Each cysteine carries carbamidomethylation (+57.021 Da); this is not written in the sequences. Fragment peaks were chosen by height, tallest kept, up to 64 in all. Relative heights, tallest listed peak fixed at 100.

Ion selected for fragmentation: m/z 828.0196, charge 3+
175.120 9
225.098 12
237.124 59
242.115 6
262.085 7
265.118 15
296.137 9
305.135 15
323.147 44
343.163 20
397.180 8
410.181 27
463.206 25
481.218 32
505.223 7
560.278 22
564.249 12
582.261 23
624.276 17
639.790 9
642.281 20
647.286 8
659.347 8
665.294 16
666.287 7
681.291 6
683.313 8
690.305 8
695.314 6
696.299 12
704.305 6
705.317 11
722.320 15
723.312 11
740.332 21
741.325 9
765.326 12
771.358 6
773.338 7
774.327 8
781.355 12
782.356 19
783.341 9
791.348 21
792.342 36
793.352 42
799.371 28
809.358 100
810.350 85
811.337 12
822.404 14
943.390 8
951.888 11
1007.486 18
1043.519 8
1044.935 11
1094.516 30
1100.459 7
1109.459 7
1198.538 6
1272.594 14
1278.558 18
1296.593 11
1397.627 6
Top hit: TYESVCSDMHNDNNNDNVVVR
Estimated probability: 90%
Chemical formula: C98H152N32O40S2
Theoretical neutral mass: 2481.0285 Da
Precursor mass error: +3.4 ppm
Matched intensity: 14%
Cleavages seen: 7 of 20
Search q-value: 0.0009
Matched peaks:
175.120 9 y1
225.098 12 unknown
237.124 59 a2
242.115 6 unknown
262.085 7 unknown
265.118 15 b2
296.137 9 unknown
305.135 15 unknown
323.147 44 unknown
343.163 20 unknown
397.180 8 unknown
410.181 27 unknown
463.206 25 unknown
481.218 32 unknown
505.223 7 unknown
560.278 22 unknown
564.249 12 unknown
582.261 23 unknown
624.276 17 unknown
639.790 9 unknown
642.281 20 unknown
647.286 8 unknown
659.347 8 unknown
665.294 16 unknown
666.287 7 unknown
681.291 6 unknown
683.313 8 unknown
690.305 8 unknown
695.314 6 unknown
696.299 12 unknown
704.305 6 unknown
705.317 11 y12^2+
722.320 15 unknown
723.312 11 unknown
740.332 21 unknown
741.325 9 unknown
765.326 12 unknown
771.358 6 unknown
773.338 7 unknown
774.327 8 unknown
781.355 12 unknown
782.356 19 unknown
783.341 9 unknown
791.348 21 unknown
792.342 36 unknown
793.352 42 unknown
799.371 28 unknown
809.358 100 unknown
810.350 85 unknown
811.337 12 unknown
822.404 14 unknown
943.390 8 y16-NH3^2+
951.888 11 y16^2+
1007.486 18 unknown
1043.519 8 y9
1044.935 11 y18^2+
1094.516 30 unknown
1100.459 7 y19-H2O^2+
1109.459 7 y19^2+
1198.538 6 unknown
1272.594 14 y11
1278.558 18 unknown
1296.593 11 unknown
1397.627 6 unknown

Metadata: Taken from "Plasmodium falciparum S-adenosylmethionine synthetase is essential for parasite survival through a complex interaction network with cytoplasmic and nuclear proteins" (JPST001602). The sample: organism: Plasmodium falciparum; strain: NF54; extract: streptavidin pull-down of biotinylated proteins; method: nanoLC-MS/MS Orbitrap Exploris 480 DDA positive mode. Protease: trypsin. The experiment used HCD for fragmentation.